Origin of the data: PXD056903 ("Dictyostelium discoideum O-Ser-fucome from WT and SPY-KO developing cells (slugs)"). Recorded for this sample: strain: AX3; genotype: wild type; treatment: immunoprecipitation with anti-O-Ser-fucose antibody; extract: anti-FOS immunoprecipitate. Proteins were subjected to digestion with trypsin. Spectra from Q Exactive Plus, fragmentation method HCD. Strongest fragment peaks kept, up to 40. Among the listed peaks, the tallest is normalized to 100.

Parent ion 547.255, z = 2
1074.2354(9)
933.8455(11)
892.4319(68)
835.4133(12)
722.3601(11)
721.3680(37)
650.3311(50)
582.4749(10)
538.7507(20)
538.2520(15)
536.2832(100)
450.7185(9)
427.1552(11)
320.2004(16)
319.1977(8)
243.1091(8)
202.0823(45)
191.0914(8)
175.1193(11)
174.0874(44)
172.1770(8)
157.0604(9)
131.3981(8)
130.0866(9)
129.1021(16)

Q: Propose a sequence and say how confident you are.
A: NSGNANPTYR
Match confidence: 0.99

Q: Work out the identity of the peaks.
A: y1 +R (175.12); y4 +PTY (536.28); y5 +N (650.33); y6 +A (721.37); y7 +N (835.41); y8 +G (892.43); b2 +NS (202.08); b5-NH3 (427.16); a2 (174.09); precursor-H2O++ (538.25); precursor-NH3++ (538.75); internal GNA (243.11)

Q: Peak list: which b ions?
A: b2.

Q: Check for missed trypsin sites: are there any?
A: The peptide contains none.